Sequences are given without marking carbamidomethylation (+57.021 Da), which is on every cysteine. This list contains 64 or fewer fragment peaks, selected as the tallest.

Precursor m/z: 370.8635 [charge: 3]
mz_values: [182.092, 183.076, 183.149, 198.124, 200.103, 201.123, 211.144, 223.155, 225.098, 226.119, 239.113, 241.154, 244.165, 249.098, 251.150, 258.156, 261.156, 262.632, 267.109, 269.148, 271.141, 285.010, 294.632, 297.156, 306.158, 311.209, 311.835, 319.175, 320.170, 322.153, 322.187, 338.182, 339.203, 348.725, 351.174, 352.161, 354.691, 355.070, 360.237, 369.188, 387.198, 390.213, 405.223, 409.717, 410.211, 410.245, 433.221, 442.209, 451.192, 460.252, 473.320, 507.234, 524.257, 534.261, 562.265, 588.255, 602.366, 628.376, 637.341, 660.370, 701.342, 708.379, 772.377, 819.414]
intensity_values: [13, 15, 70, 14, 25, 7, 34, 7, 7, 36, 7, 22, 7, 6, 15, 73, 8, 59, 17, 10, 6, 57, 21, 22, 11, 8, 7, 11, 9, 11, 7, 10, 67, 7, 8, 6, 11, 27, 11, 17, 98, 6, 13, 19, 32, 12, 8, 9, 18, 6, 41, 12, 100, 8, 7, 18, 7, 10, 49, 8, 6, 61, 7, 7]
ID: [Delta:H(2)C(2)]-LAQALHEM[Oxidation]R (very likely)
Modifications: an acetaldehyde adduct on the N-terminus and oxidation on M8
Protein's organism: Homo sapiens
Precursor neutral mass: 1109.569 Da
Annotation:
- a2, 183.149
- b2, 211.144
- y2-CH4SO, 258.156
- y4-CH4SO++, 262.632
- AQA internal, 271.141
- y4++, 294.632
- a3, 311.209
- y5-CH4SO++, 319.175
- y2, 322.153
- ALH internal, 322.187
- b3, 339.203
- y5++, 351.174
- y3-CH4SO, 387.198
- y7-NH3++, 442.209
- y3, 451.192
- y4-CH4SO, 524.257
- y4, 588.255
- y5-CH4SO, 637.341
- y5, 701.342
- y6-CH4SO, 708.379
- y6, 772.377

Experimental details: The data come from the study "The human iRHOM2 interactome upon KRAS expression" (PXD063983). The sample derives from Homo sapiens. Sample conditions: material: cells (anti-HA immunoprecipitate); genotype: HA-iRhom2 wild type; treatment: GFP control; medium: DMEM high glucose with 10% FBS; extract: anti-HA pull-down, on-bead tryptic digest. Digestion protease: trypsin. Note that the data were acquired on Q Exactive with HCD fragmentation.